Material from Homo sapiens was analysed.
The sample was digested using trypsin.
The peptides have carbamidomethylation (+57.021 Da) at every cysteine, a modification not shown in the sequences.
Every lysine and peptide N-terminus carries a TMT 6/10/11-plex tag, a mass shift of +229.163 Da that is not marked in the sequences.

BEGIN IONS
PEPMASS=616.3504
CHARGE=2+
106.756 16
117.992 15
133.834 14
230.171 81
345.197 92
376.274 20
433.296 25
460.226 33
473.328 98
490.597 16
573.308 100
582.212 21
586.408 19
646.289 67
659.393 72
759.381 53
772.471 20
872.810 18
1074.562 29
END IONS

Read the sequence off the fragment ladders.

The precursor at m/z 616.3504 with charge 2+ has a neutral mass of 1230.686 Da.

y series, C-terminal end first, starting from the mass of water plus a proton (19.018):
y1 376.274: +357.256 = K(+229.16)
y2 473.328: +97.054 = P
y3 586.408: +113.080 = L/I
y? 772.471: +186.063 = a gap, perhaps W, or A + D, or E + G
Subtract the last y ion from the whole peptide (MH+): 459.22 = tentatively D + D, after taking off the terminal +229.16

b series, N-terminal end first, starting from the mass of a proton (1.007):
b1 345.197: +344.190 = D with the terminal +229.16
b2 460.226: +115.029 = D
b? 646.289: +186.063 = a gap, perhaps W, or A + D, or E + G
b? 759.381: +113.092 = L/I
Remaining mass between the last b ion and MH+ - H2O: 454.30 = a gap, perhaps K(+229.16) + P

These singly charged ions give only part of the sequence: DD<186.063>LPK. Any L could be I.

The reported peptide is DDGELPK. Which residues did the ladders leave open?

GE accounts for the 186.063 gap (calc. 186.064).
The peptide's calculated mass is 1230.686 Da.

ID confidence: almost certain, 99%
Marked peaks: 230.171 [cleaved tag]; 345.197 [b1+]; 376.274 [y1+]; 460.226 [b2+]; 473.328 [y2+]; 586.408 [y3+]; 646.289 [b4+]; 759.381 [b5+]; 772.471 [y5+]